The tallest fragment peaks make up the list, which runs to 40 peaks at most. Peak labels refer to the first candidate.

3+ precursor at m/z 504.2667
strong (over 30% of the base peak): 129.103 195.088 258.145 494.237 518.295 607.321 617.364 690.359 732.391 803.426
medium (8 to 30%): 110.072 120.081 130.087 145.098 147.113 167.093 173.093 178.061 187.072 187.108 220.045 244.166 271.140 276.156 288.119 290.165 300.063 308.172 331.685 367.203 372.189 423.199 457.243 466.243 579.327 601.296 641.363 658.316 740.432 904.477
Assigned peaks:
| m/z | ion |
|---|---|
| 110.072 | imm H |
| 129.103 | y1-H2O |
| 130.087 | y1-NH3 |
| 145.098 | int TA-CO |
| 147.113 | y1 |
| 167.093 | a2 |
| 173.093 | int TA |
| 187.072 | int DA |
| 195.088 | b2 |
| 258.145 | y2-H2O |
| 276.156 | y2 |
| 288.119 | int TAD |
| 290.165 | b3-H2O |
| 308.172 | b3 |
| 372.189 | int K(+114.04)E |
| 423.199 | b4 |
| 457.243 | int DVK(+114.04) |
| 466.243 | a5 |
| 494.237 | b5 |
| 518.295 | y3 |
| 579.327 | a6 |
| 607.321 | b6 |
| 617.364 | y4 |
| 690.359 | b7-H2O |
| 732.391 | y5 |
| 803.426 | y6 |
| 904.477 | y7 |
Sequence: GHLDALTADVK(+114.04)EK
Reliability: almost certain
Chemical formula: C64H107N19O23
Error: -0.3 ppm
Bonds covered: 11 of 12
Protein: Nuclear pore complex protein Nup107 (NUP107, P57740)
Observed mass: 1509.778 Da
Order not fixed by the main ion series: G1-H2

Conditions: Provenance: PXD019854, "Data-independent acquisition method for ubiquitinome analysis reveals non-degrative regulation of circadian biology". The material is from Homo sapiens. Lysis in SDC buffer, reduction/alkylation, trypsin/LysC digestion; basic reversed-phase fractionation into 96 fractions concatenated into pools; K-ε-GG antibody diGly enrichment; nanoLC (50 cm C18) on Q Exactive HF-X, DDA Top12 HCD for library. Experimental condition: strain: U2OS; material: cells; treatment: MG132 (proteasome inhibitor); dose: 10 µM; time: 4 h; medium: DMEM with 10% fetal bovine serum; extract: diGly (K-ε-GG) antibody enrichment; fraction: pool P1. Proteins were cut into peptides with trypsin. Peptides were fragmented with HCD.